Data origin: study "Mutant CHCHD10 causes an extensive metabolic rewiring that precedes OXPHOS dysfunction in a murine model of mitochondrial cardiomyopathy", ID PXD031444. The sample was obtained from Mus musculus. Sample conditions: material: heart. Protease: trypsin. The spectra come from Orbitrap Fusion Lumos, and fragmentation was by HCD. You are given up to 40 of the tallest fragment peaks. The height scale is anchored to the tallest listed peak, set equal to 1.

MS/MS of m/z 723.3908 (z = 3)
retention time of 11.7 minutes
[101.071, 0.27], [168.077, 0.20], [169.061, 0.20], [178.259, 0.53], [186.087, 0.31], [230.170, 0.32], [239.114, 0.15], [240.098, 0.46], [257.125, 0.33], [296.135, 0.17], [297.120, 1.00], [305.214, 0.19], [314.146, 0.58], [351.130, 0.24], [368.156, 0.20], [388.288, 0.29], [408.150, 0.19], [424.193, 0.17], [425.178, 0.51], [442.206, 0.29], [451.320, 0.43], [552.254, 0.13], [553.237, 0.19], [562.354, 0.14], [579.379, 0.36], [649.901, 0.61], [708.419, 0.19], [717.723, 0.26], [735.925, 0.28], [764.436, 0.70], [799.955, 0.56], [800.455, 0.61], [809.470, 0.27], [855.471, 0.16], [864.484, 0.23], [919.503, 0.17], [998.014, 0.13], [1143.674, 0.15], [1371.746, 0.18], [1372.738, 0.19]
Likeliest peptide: QGQQQAGGDGK[TMTpro]TEQK[TMTpro] [99%]
Modified residues: a TMTpro tag on K11 and a TMTpro tag on K15; Monoisotopic mass: 2167.1479 Da; Error: +1.3 ppm; Matched intensity: 72%; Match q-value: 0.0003; Protein match: Heterogeneous nuclear ribonucleoprotein U (Hnrnpu, Q8VEK3); Residues: 200-214
Annotation: 101.07 a1, 168.08 b2-H2O, 169.06 b2-NH3, 186.09 b2, 257.13 internal QQ, 296.14 b3-H2O, 297.12 b3-NH3, 305.21 intact tag, 314.15 b3, 424.19 b4-H2O, 425.18 b4-NH3, 442.21 b4, 451.32 y1, 552.25 b5-H2O, 553.24 b5-NH3, 562.35 y2-NH3, 579.38 y2, 649.90 y6^2, 708.42 y3, 735.93 y8^2, 764.44 y9^2, 799.96 y10^2, 800.46 y10^2 iso1, 809.47 y4, 855.47 y11-NH3^2, 919.50 y12-NH3^2